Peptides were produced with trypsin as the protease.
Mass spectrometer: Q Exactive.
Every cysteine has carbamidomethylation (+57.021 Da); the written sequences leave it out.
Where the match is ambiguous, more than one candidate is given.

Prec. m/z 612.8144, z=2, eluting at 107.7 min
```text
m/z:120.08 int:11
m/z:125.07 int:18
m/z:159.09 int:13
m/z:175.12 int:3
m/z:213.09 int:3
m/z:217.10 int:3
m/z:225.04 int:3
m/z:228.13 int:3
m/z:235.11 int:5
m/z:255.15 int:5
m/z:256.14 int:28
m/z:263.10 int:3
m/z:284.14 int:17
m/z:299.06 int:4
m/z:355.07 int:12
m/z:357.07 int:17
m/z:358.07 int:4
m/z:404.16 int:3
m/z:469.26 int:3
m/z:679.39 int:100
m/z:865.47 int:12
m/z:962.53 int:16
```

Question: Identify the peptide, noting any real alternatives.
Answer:
  FDPWPIFFR - 0.99

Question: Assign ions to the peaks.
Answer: immonium F = 120.08, immonium W = 159.09, y1 = 175.12, internal DP = 213.09, a2 = 235.11, internal PW-28 = 256.14, b2 = 263.10, internal PW = 284.14, y3 = 469.26, y5 = 679.39, y6 = 865.47, y7 = 962.53

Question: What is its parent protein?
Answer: Mitochondrial ATP synthase 6 kDa subunit (K4C6I9), residues 30 to 38.

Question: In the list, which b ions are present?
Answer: b2.

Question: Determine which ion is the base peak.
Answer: m/z 679.39: y5, the last 5 residues (PIFFR), charge 1+.